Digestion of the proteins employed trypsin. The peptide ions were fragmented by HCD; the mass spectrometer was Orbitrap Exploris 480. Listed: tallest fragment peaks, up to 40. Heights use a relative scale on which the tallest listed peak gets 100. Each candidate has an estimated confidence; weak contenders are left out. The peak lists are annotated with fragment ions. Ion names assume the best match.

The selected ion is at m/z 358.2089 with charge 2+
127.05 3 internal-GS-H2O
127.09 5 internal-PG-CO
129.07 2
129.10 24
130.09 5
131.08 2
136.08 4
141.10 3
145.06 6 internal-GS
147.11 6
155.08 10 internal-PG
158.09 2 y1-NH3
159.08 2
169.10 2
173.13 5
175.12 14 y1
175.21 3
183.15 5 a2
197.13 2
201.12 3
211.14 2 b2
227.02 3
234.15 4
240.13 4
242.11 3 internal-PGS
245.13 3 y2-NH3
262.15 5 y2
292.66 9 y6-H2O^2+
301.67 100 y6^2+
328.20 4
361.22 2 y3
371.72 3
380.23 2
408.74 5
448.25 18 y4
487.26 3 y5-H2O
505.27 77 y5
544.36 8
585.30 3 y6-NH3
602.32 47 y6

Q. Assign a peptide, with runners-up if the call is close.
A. IPGSVSR (prob. 99%)

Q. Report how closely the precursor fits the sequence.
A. Against the calculated m/z of 358.2085, the error is +1.1 ppm.

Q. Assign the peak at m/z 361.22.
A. mz=361.22; ion=y3; description=the last 3 residues (VSR), charge 1+

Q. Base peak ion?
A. m/z 301.67 is y6^2+: the last 6 residues (PGSVSR), charge 2+.